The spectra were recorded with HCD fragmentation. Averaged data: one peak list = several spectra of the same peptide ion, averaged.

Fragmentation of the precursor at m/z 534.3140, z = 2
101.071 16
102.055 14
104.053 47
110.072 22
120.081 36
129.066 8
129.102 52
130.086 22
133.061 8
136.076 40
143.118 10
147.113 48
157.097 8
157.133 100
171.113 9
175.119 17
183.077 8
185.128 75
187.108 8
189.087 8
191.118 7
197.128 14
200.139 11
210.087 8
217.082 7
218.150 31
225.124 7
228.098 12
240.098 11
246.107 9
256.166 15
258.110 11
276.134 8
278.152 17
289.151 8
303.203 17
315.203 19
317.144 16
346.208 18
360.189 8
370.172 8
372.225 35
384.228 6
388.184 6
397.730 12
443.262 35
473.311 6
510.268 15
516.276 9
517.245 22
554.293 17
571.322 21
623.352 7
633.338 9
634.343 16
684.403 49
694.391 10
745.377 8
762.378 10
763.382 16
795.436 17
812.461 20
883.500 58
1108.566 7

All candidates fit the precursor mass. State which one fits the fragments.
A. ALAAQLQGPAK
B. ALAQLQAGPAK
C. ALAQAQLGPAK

Option B. The counts of b and y ions that match are 8 for A, 12 for B and 10 for C.

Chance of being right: 99%
Labelled peaks: 101.071 immonium Q | 129.066 int AG | 129.102 y1-H2O | 130.086 y1-NH3 | 147.113 y1 | 157.133 a2 | 185.128 b2 | 200.139 y2-H2O | 218.150 y2 | 256.166 b3 | 315.203 y3 | 372.225 y4 | 384.228 b4 | 443.262 y5 | 554.293 y6-NH3 | 571.322 y6 | 684.403 y7 | 795.436 y8-NH3 | 812.461 y8 | 883.500 y9